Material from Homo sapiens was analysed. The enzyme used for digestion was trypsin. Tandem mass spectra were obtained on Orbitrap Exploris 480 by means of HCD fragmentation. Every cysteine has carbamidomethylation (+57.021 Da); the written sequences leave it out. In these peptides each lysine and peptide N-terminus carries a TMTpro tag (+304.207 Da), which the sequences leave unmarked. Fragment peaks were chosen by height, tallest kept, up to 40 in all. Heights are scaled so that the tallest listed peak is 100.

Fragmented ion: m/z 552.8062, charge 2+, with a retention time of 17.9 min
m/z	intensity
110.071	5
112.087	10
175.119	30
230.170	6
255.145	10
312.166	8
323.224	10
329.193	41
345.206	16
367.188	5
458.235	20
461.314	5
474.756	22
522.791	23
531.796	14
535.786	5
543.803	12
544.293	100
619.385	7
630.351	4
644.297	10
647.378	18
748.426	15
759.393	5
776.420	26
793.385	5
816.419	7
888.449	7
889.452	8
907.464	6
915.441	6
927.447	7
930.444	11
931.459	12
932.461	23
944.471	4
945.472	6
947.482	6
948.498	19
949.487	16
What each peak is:
ion	m/z
y1 +R	175.119
y3 +GP	329.193
y4 +E	458.235
y6 +GE	644.297
b1 +R	461.314
b3 +GE	647.378
b4 +E	776.420
y2-NH3	255.145
y3-NH3	312.166
b3-NH3	630.351
b4-NH3	759.393
b5-NH3	816.419
a3	619.385
a4	748.426
prec-H2O(2+)	543.803
prec-NH3(2+)	544.293
Imm-R-NH3	112.087
Interpretation: RGEEGPR [90%]
Mods: only the fixed ones | Theoretical neutral mass: 1103.6008 Da | Precursor error: -2.7 ppm | Bonds covered: 4 of 6 | Source protein: Isoform 2 of Advanced glycosylation end product-specific receptor (AGER, Q15109-2) | Location: 319-325 | Protein's organism: Homo sapiens | Order not shown by the fragments: G2-E3, G5-P6